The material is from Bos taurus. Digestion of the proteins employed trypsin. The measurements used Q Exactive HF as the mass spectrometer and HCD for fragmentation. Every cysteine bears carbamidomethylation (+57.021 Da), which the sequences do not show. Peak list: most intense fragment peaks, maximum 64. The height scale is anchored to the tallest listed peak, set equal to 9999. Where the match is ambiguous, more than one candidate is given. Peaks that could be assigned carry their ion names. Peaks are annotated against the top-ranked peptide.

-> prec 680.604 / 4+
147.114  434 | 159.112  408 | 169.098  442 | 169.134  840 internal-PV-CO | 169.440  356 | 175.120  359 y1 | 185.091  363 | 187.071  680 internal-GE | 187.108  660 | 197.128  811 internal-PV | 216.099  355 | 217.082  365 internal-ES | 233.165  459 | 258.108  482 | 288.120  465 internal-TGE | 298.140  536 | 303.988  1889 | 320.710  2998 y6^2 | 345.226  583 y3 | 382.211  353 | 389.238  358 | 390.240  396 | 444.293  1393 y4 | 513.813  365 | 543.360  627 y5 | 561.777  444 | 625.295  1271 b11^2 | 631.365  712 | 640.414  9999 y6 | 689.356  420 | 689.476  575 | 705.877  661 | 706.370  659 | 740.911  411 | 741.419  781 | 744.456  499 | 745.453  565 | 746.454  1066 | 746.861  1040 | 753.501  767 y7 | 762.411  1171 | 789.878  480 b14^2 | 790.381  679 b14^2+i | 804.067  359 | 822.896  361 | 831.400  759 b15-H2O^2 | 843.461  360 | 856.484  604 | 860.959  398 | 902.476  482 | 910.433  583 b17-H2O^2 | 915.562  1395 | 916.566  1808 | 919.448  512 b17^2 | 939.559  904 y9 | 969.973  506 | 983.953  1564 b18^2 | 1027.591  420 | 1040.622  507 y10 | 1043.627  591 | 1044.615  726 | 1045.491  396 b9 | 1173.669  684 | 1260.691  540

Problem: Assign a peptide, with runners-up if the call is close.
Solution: KTFSHELSDFGLESTTGEIPVVAVR (confidence 0.99)